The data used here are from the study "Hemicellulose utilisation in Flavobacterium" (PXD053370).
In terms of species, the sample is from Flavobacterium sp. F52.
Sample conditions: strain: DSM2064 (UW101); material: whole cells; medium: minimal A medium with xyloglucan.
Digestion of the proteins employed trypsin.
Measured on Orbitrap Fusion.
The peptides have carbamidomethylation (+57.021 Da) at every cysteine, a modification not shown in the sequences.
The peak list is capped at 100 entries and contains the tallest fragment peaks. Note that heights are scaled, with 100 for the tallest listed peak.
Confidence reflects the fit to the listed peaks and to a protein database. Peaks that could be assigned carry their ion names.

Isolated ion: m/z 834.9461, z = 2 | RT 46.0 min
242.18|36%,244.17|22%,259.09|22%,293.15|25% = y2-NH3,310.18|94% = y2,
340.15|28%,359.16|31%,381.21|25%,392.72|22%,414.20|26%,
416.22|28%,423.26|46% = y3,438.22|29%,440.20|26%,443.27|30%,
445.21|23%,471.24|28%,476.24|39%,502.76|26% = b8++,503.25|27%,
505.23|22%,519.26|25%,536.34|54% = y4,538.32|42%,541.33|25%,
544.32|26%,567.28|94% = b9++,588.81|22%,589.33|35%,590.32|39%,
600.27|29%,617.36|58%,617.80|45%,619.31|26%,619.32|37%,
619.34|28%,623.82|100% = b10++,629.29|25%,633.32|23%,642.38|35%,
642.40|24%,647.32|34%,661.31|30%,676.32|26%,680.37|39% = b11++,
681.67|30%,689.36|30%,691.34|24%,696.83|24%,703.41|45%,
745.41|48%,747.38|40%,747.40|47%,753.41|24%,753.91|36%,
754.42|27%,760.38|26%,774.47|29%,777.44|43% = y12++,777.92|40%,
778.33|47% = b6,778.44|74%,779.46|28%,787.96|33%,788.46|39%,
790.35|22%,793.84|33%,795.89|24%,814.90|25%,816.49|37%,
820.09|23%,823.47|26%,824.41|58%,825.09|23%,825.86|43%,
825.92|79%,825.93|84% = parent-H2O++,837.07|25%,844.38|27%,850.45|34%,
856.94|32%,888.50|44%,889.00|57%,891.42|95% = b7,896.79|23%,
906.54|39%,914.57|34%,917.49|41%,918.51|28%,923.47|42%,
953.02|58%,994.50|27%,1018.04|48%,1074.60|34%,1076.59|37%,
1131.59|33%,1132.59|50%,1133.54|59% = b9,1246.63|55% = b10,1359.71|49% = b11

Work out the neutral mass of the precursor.
1667.878 Da, which is the difference m/z − 1.00728 multiplied by 2.

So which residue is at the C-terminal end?
Y = tyrosine.

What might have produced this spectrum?
DRFEETLLELLKY (very strong, 98%)